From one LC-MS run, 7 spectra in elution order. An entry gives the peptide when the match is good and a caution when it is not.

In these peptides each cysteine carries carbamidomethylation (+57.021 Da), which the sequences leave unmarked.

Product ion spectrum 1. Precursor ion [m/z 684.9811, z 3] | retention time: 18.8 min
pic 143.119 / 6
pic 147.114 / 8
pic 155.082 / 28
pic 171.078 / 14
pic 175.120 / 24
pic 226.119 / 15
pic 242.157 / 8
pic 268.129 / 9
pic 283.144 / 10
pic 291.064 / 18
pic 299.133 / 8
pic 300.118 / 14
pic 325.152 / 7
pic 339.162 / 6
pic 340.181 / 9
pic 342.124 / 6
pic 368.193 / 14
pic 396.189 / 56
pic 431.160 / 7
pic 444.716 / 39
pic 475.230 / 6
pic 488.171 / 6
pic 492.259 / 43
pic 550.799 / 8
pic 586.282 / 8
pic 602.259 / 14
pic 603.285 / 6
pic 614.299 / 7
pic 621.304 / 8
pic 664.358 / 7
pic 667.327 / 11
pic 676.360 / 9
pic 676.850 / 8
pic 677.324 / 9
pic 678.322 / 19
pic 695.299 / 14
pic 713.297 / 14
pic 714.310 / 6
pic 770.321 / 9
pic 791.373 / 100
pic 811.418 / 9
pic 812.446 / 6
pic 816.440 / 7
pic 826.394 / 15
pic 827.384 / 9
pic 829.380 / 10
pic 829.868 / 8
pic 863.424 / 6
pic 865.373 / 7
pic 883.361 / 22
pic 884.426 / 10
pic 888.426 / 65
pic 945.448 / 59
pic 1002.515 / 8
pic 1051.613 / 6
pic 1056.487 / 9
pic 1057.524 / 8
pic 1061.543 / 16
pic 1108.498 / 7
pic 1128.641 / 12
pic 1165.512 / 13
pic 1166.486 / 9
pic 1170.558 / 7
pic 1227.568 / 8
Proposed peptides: {"GPP[Oxidation]GAP[Oxidation]GEMGPQGPP[Oxidation]GEP[Oxidation]GFR": "65%"}
Annotated peaks:
b2: 155.082
P[Oxidation]G internal: 171.078
y1: 175.120
PQ internal: 226.119
b3: 268.129
GPQ internal: 283.144
b4: 325.152
a5: 368.193
b5: 396.189
P[Oxidation]GEM internal: 431.160
y8²⁺: 444.716
y4-NH3: 475.230
y4: 492.259
y5-H2O: 603.285
y12²⁺: 614.299
y5: 621.304
y6: 678.322
b8: 695.299
y7: 791.373
y16²⁺: 829.380
b10: 883.361
y8: 888.426
y9: 945.448
y10-NH3: 1056.487
b13: 1165.512
y11: 1170.558
y12: 1227.568

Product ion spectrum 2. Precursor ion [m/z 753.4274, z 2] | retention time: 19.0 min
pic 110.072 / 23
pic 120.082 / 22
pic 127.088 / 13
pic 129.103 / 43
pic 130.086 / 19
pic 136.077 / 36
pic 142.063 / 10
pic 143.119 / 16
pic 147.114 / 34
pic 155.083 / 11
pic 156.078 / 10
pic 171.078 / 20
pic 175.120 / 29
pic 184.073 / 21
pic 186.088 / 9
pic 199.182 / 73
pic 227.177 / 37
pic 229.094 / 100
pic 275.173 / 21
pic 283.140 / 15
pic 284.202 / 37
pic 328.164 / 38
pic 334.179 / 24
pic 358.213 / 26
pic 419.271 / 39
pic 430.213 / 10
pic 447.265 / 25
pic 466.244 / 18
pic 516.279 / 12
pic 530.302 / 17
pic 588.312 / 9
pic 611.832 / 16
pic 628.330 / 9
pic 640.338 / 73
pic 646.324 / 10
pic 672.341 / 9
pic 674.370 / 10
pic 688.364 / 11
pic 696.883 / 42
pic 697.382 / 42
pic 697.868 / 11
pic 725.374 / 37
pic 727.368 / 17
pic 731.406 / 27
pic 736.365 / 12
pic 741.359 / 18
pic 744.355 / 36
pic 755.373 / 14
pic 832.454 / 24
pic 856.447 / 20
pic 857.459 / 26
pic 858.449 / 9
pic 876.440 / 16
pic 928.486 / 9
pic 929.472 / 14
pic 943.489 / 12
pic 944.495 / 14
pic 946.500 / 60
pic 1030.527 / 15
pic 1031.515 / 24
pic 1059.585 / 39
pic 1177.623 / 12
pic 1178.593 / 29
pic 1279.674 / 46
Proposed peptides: {"ILGYINTGK[Methyl]QEGAK": "65%", "ILGYINTGKQE[Methyl]GAK": "20%"}
Organism: Homo sapiens
Annotated peaks for the leading candidate:
y1-H2O: 129.103
y1-NH3: 130.086
immonium Y: 136.077
y1: 147.114
a2: 199.182
b2: 227.177
y3: 275.173
b3: 284.202
LGY internal: 334.179
a4: 419.271
b4: 447.265
y10²⁺: 530.302
y11²⁺: 611.832
y12²⁺: 640.338
y13-NH3²⁺: 688.364
y13²⁺: 696.883
y13²⁺+i: 697.382
y7: 731.406
b8: 832.454
y9-H2O: 928.486
y9-NH3: 929.472
y9: 946.500
y10: 1059.585
y12: 1279.674

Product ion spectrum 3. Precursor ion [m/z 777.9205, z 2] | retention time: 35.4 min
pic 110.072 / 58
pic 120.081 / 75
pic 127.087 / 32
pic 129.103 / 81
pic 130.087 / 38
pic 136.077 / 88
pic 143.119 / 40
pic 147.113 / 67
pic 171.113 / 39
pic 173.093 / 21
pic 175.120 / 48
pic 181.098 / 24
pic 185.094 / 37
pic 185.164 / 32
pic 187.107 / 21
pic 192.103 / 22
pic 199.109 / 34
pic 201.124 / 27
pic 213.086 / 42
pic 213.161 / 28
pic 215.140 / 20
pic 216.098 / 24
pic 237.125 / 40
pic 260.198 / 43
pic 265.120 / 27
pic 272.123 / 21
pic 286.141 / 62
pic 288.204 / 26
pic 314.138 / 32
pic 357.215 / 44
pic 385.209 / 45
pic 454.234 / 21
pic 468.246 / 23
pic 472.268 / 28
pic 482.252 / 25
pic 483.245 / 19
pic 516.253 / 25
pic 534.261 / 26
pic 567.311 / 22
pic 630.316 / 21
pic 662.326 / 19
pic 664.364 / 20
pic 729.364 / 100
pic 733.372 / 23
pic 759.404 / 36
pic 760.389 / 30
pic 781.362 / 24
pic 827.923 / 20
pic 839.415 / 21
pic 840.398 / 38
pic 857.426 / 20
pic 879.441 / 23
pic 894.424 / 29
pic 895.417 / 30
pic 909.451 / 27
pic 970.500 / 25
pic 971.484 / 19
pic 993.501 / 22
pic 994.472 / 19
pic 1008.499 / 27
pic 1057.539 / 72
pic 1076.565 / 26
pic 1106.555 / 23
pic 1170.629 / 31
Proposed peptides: unknown

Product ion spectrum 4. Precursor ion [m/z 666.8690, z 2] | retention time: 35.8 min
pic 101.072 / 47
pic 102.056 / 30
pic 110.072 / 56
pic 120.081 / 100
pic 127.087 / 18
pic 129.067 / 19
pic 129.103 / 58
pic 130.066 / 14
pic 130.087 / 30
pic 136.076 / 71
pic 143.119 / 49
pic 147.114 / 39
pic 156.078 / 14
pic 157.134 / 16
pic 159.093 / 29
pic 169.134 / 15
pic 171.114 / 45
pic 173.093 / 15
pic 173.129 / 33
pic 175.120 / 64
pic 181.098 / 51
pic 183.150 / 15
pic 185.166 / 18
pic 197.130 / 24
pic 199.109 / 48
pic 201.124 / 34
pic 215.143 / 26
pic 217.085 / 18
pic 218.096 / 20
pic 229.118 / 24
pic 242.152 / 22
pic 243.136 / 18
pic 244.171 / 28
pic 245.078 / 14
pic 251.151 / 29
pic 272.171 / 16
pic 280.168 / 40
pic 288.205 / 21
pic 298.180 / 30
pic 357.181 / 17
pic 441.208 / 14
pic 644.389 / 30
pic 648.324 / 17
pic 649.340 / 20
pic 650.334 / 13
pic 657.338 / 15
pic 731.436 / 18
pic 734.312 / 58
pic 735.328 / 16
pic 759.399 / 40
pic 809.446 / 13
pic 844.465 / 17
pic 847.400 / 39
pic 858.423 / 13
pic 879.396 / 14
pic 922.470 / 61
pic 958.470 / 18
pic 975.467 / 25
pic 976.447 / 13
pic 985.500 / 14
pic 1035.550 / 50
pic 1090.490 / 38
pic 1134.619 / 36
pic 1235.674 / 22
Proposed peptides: {"PTVLYDVQELR": "99%"}
Mods: none; Explained intensity: 37%; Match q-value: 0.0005; Organism: Homo sapiens
Annotated peaks:
immonium Q: 101.072
immonium E: 102.056
immonium Y: 136.076
a2: 171.114
y1: 175.120
b2-H2O: 181.098
b2: 199.109
b3-H2O: 280.168
y2: 288.205
b3: 298.180
VQE internal: 357.181
y5: 644.389
y6: 759.399
y7: 922.470
y8: 1035.550
y9: 1134.619
y10: 1235.674

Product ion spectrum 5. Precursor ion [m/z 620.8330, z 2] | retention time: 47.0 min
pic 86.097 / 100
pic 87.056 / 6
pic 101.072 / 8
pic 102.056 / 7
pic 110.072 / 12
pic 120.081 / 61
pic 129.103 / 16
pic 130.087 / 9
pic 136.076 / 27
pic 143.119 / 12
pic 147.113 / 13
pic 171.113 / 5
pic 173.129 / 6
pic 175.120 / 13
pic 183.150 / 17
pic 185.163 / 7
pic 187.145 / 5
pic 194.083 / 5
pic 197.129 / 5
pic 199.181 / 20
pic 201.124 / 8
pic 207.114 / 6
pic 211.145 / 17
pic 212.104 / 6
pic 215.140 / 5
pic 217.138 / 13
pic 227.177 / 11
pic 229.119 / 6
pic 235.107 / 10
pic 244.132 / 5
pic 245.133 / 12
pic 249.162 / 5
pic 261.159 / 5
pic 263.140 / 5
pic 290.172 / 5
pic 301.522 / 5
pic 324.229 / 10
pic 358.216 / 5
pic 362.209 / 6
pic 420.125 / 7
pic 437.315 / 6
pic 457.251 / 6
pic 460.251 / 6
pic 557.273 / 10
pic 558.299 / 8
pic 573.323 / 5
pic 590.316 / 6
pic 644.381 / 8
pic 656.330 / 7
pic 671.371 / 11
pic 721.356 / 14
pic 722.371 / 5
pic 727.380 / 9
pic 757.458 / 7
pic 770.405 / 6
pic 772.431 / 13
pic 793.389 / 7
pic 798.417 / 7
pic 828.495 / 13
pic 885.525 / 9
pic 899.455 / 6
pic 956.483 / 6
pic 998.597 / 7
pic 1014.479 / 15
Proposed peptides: {"LLDEVFFSE[Methyl]K": "75%"}
Annotated peaks:
immonium L/I: 86.097
immonium E: 102.056
immonium F: 120.081
y1-H2O: 129.103
y1-NH3: 130.087
y1: 147.113
a2: 199.181
b2: 227.177
y2: 290.172
y6: 770.405
y7: 899.455
y8: 1014.479

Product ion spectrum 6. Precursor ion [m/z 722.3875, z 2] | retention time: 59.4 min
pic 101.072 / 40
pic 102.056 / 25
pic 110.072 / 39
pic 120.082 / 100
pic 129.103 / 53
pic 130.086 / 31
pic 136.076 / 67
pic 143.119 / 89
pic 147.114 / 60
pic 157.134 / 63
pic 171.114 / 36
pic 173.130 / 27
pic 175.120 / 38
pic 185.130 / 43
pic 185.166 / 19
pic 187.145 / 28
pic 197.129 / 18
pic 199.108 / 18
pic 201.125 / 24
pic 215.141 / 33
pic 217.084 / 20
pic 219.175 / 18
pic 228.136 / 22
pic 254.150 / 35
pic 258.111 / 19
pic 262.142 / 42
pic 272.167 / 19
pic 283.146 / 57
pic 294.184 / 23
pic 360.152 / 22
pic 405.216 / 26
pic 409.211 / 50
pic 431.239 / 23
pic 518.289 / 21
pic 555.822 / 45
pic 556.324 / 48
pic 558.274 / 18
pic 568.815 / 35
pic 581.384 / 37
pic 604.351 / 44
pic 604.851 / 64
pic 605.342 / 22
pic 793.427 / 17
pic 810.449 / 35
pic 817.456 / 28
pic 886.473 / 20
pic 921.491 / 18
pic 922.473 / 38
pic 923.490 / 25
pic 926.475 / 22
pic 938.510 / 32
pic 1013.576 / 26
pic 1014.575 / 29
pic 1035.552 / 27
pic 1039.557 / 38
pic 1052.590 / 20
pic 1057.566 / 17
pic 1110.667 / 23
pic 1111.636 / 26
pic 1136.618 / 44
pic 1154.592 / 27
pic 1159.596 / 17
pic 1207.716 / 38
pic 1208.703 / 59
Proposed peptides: {"FK[Methyl]DIFQEIFDK": "85%"}
Mods: methylation on K2; Explained intensity: 28%; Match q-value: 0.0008; Organism: Homo sapiens
Annotated peaks:
immonium Q: 101.072
immonium E: 102.056
immonium F: 120.082
y1-H2O: 129.103
y1-NH3: 130.086
y1: 147.114
y2: 262.142
b3: 405.216
y3: 409.211
b4: 518.289
b6: 793.427
b7: 922.473
y7: 926.475
b8: 1035.552
y8: 1039.557
y9: 1154.592

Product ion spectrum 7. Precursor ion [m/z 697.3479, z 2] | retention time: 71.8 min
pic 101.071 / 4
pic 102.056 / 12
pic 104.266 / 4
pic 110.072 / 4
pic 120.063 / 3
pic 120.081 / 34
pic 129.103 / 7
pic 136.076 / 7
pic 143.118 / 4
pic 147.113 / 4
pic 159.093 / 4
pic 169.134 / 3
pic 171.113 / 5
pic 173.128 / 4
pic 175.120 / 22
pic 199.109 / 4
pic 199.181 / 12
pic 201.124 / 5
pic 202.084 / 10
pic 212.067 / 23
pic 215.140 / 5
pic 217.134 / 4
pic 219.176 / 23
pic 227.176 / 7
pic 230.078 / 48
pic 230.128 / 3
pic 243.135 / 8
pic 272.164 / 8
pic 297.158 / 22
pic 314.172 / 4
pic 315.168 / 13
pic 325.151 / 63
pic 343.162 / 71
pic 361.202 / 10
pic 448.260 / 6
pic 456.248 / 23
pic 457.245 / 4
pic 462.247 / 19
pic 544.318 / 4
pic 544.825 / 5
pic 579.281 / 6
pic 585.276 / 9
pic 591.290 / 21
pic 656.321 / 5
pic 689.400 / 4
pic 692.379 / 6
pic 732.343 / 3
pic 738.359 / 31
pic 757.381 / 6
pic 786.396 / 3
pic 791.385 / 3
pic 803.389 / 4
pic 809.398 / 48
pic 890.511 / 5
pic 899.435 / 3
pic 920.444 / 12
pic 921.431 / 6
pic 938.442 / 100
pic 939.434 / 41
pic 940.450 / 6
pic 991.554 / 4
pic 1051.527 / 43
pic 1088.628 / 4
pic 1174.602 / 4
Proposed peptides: {"[Formyl]-GGSLIEAFETWR": "90%"}
Mods: formylation on the N-terminus; Explained intensity: 72%; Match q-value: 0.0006; Organism: Homo sapiens
Annotated peaks:
immonium E: 102.056
immonium F: 120.081
immonium W: 159.093
SL-CO internal: 173.128
y1: 175.120
LI-CO internal: 199.181
SL internal: 201.124
a3: 202.084
b3-H2O: 212.067
IE-CO internal: 215.140
LI internal: 227.176
b3: 230.078
IE internal: 243.135
IEA internal: 314.172
a4: 315.168
b4-H2O: 325.151
b4: 343.162
y2: 361.202
b5: 456.248
y3: 462.247
y4: 591.290
b7: 656.321
y5: 738.359
y6-H2O: 791.385
b8: 803.389
y6: 809.398
y7: 938.442
y8: 1051.527

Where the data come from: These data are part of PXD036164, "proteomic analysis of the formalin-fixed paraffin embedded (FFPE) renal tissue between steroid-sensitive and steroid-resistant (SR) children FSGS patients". The biological material was derived from Homo sapiens. Conditions of this sample: material: kidney biopsy, formalin-fixed paraffin-embedded; clinical group: focal segmental glomerulosclerosis (children). Proteolysis: trypsin. Measured on Q Exactive HF (HCD).